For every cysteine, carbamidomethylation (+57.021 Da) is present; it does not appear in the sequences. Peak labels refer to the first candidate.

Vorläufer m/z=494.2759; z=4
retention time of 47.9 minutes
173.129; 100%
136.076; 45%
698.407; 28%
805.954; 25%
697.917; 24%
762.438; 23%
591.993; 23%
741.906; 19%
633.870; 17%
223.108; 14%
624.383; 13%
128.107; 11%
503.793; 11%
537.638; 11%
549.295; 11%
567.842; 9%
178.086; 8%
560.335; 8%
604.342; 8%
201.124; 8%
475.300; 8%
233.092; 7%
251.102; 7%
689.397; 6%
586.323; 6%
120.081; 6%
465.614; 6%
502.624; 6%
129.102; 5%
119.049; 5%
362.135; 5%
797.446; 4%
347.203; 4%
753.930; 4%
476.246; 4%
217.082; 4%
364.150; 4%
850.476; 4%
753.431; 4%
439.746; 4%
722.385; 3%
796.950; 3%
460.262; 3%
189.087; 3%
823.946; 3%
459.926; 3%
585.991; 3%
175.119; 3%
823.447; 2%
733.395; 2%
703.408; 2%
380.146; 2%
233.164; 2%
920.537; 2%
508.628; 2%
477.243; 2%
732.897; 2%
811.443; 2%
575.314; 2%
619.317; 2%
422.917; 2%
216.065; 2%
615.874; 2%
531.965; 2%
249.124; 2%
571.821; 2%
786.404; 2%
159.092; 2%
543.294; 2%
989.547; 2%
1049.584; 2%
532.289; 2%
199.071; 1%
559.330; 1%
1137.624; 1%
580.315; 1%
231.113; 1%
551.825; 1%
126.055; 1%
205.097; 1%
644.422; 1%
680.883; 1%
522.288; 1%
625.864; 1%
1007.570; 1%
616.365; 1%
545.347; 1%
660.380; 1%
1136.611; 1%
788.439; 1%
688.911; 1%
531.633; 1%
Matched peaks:
- 475.300: y_4
- 604.342: y_5
- 703.408: y_6
- 850.476: y_7
- 503.793: y_8^2
- 567.842: y_9^2
- 624.383: y_10^2
- 697.917: y_11^2
- 465.614: y_11^3
- 762.438: y_12^2
- 508.628: y_12^3
- 805.954: y_13^2
- 537.638: y_13^3
- 591.993: y_14^3
- 201.124: b_2
- 129.102: y_1-H2O
- 989.547: y_8-NH3
- 559.330: y_9-NH3^2
- 615.874: y_10-NH3^2
- 688.911: y_11-H2O^2
- 689.397: y_11-NH3^2
- 753.431: y_12-H2O^2
- 753.930: y_12-NH3^2
- 796.950: y_13-H2O^2
- 797.446: y_13-NH3^2
- 476.246: b_8-NH3^2
- 173.129: a_2
- 189.087: internal SE-CO
- 199.071: internal SE-H2O
- 217.082: internal SE
- 223.108: internal YS-CO
- 233.092: internal YS-H2O
- 251.102: internal YS
- 362.135: internal YSE-H2O
- 364.150: internal SEF
- 380.146: internal YSE
- 532.289: internal RFVE
- 120.081: imm F
- 136.076: imm Y
Top candidate: SIYSEFLKRFVEATRK (prob. 99%)
Modified residues: none
Monoisotopic mass: 1973.0734 Da
Matched intensity: 67%
Bond coverage: 11 of 15
Species: Homo sapiens
Measured neutral mass: 1973.074 Da
Order not fixed by the main ion series: S1-I2, A13-K16

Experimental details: The sample derives from Homo sapiens. Digest: trypsin. Fragmentation was done with HCD.